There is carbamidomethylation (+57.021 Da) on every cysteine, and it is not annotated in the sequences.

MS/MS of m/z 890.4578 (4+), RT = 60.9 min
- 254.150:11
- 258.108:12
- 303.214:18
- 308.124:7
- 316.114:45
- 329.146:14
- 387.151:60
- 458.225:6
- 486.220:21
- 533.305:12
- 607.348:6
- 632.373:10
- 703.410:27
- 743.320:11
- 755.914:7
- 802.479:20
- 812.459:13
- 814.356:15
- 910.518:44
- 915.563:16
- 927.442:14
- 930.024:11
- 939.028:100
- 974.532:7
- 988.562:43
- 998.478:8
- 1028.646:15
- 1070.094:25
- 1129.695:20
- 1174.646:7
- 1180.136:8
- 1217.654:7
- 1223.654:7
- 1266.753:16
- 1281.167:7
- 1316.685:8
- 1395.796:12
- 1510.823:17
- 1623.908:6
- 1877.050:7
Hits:
  DAEAVQEALADSGYYVGPVIDEHTLLVAVTEKR (confidence 99%)
PTMs: none; Molecular formula: C157H248N40O54; Monoisotopic mass: 3557.7890 Da; Precursor error: +3.7 ppm; Explained intensity: 97%; Cleavages seen: 25 of 32; Source protein: Probable glycine dehydrogenase (decarboxylating) subunit 1 (gcvPA, B5Y9D4); Protein positions: 387-419; Species: Coprothermobacter proteolyticus
Explained peaks: int(VGP) 254.150 | int(QE) 258.108 | y_2 303.214 | int(SGY) 308.124 | b_3 316.114 | int(QEA) 329.146 | b_4 387.151 | a_5 458.225 | b_5 486.220 | y_4 533.305 | y_16(3+) 607.348 | y_5 632.373 | y_6 703.410 | b_7 743.320 | y_13(2+) 755.914 | y_7 802.479 | y_14(2+) 812.459 | b_8 814.356 | y_16(2+) 910.518 | y_8 915.563 | b_9 927.442 | y_17-H2O(2+) 930.024 | y_17(2+) 939.028 | y_18(2+) 988.562 | b_10 998.478 | y_9 1028.646 | y_19(2+) 1070.094 | y_10 1129.695 | y_21(2+) 1180.136 | y_22(2+) 1223.654 | y_11 1266.753 | y_23(2+) 1281.167 | y_24(2+) 1316.685 | y_12 1395.796 | y_13 1510.823 | y_14 1623.908 | y_17 1877.050

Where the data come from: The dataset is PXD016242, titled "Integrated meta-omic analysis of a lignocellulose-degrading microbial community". Recorded for this sample: organism: SEM1b microbial consortium (Ruminiclostridium thermocellum, Coprothermobacter proteolyticus, Methanothermobacter thermautotrophicus and others); material: cells from culture; medium: spruce cellulose medium; time: 23 h. The digesting enzyme was trypsin. Note that the data were acquired on Q Exactive with HCD fragmentation.